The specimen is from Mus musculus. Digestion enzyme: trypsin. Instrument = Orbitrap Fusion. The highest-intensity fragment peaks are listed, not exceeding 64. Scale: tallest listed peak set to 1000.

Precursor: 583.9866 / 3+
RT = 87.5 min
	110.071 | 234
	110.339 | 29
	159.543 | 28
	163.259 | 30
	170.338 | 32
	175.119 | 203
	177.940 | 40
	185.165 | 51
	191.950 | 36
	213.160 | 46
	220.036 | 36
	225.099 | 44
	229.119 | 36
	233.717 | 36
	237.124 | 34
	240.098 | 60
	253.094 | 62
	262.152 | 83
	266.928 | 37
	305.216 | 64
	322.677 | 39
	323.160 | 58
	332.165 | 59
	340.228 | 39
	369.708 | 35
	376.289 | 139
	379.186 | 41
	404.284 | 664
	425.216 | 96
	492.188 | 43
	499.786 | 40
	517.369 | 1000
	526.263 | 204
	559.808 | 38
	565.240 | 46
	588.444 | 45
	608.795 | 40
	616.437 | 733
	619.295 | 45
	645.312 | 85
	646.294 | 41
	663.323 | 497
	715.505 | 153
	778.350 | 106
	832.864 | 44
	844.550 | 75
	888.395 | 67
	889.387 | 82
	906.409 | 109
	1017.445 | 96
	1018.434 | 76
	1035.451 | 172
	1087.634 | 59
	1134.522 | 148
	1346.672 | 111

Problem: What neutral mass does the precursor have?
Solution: The value is 1748.938 Da, the product of (m/z − 1.00728) and 3.

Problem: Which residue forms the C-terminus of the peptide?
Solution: The residue is arginine (R).

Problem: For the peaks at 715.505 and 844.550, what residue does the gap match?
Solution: The gap amounts to 129.045; the matching residue is glutamate (E) at residue mass 129.043.

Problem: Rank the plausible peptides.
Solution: [TMTpro]-VLVVEQDHTYSR (confidence 0.99)

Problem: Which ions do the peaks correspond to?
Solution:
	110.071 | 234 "imm H"
	110.339 | 29 "?"
	159.543 | 28 "?"
	163.259 | 30 "?"
	170.338 | 32 "?"
	175.119 | 203 "y1"
	177.940 | 40 "?"
	185.165 | 51 "int LV-CO"
	191.950 | 36 "?"
	213.160 | 46 "int LV"
	220.036 | 36 "?"
	225.099 | 44 "int DH-CO"
	229.119 | 36 "int VE"
	233.717 | 36 "?"
	237.124 | 34 "?"
	240.098 | 60 "?"
	253.094 | 62 "int DH"
	262.152 | 83 "y2"
	266.928 | 37 "?"
	305.216 | 64 "whole tag"
	322.677 | 39 "?"
	323.160 | 58 "y5-H2O(2+)"
	332.165 | 59 "y5(2+)"
	340.228 | 39 "?"
	369.708 | 35 "?"
	376.289 | 139 "a1"
	379.186 | 41 "?"
	404.284 | 664 "b1"
	425.216 | 96 "y3"
	492.188 | 43 "?"
	499.786 | 40 "?"
	517.369 | 1000 "b2"
	526.263 | 204 "y4"
	559.808 | 38 "?"
	565.240 | 46 "?"
	588.444 | 45 "a3"
	608.795 | 40 "?"
	616.437 | 733 "b3"
	619.295 | 45 "?"
	645.312 | 85 "y5-H2O"
	646.294 | 41 "y5-NH3"
	663.323 | 497 "y5"
	715.505 | 153 "b4"
	778.350 | 106 "y6"
	832.864 | 44 "?"
	844.550 | 75 "b5"
	888.395 | 67 "y7-H2O"
	889.387 | 82 "y7-NH3"
	906.409 | 109 "y7"
	1017.445 | 96 "y8-H2O"
	1018.434 | 76 "y8-NH3"
	1035.451 | 172 "y8"
	1087.634 | 59 "b7"
	1134.522 | 148 "y9"
	1346.672 | 111 "y11"